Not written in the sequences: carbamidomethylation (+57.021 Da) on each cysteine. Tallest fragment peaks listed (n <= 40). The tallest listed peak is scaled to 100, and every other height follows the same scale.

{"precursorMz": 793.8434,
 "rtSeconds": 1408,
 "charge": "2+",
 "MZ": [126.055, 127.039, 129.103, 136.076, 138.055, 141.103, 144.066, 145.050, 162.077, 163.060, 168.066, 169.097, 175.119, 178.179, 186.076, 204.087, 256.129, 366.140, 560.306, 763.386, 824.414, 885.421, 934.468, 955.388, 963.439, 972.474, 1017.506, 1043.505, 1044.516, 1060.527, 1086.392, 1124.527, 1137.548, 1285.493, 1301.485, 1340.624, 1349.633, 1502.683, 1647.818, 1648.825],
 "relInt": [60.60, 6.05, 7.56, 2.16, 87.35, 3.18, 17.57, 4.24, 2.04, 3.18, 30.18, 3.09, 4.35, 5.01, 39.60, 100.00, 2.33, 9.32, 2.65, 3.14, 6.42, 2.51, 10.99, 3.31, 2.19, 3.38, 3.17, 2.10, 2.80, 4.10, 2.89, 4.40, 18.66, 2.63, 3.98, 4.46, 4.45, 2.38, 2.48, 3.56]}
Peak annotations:
* 175.119 = y1 +R
* 955.388 = y9
* 1285.493 = y12 +SNE
Potential peptides:
1) STISNESSQSCSSGR (prob. 35%)
2) another sequence or form (prob. 65%)

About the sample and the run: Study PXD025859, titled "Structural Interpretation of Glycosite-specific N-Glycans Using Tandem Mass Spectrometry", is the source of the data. Recorded for this sample: organism: Mus musculus; material: brain; treatment: sialidase. Proteins were subjected to digestion with trypsin. Fragment spectra were generated by HCD and measured on Orbitrap Fusion Lumos.